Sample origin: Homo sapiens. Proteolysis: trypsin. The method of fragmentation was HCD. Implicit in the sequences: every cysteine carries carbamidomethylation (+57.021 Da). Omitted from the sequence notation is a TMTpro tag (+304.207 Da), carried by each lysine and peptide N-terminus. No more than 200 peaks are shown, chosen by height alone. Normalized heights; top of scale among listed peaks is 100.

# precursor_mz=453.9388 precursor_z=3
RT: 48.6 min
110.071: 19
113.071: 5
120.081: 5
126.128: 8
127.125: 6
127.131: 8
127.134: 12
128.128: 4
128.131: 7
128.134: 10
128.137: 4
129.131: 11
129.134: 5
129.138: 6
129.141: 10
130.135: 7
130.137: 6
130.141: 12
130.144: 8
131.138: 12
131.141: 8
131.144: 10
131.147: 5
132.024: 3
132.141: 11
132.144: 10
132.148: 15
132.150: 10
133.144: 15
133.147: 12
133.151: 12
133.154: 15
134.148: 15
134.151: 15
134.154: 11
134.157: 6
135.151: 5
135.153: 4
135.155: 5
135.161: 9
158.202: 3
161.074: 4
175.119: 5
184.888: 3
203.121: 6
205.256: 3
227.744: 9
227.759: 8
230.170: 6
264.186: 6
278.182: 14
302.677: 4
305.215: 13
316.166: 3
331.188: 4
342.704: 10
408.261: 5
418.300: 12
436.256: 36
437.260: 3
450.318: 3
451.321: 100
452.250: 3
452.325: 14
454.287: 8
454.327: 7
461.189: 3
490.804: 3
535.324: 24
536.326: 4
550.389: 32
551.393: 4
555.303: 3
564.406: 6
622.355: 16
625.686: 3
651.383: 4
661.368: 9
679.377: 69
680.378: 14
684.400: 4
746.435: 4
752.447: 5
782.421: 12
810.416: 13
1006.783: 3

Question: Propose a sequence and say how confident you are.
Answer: MVSGMVK - near certain, 99%

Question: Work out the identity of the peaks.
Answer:
y(1) 451.32
b(4) 679.38
b(1) 436.26
y(2) 550.39
b(2) 535.32
b(3) 622.36
reporter ion 133.14
reporter ion 133.15
reporter ion 134.15
reporter ion 134.15
reporter ion 132.15
y(1) isotope 452.33
b(4) isotope 680.38
b(5) 810.42
cleaved tag 305.22
a(5) 782.42
reporter ion 131.14
reporter ion 133.15
reporter ion 130.14
reporter ion 133.15
reporter ion 127.13
reporter ion 134.15
reporter ion 132.14
reporter ion 129.13
reporter ion 129.14
reporter ion 128.13
reporter ion 132.15
reporter ion 132.14
reporter ion 131.14
reporter ion 135.16
b(4)-H2O 661.37
reporter ion 130.14
reporter ion 126.13
reporter ion 127.13
reporter ion 131.14
reporter ion 128.13
reporter ion 130.14
reporter ion 130.14
reporter ion 129.14
reporter ion 127.13
reporter ion 134.16
a(1) 408.26
reporter ion 135.16
reporter ion 129.13
reporter ion 131.15
reporter ion 135.15
reporter ion 135.15
reporter ion 128.13
b(2) isotope 536.33
reporter ion 128.14
y(2) isotope 551.39
a(4) 651.38
b(1) isotope 437.26

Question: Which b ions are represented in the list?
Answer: b1, b2, b3, b4 and b5.

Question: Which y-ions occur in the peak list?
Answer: y1 and y2.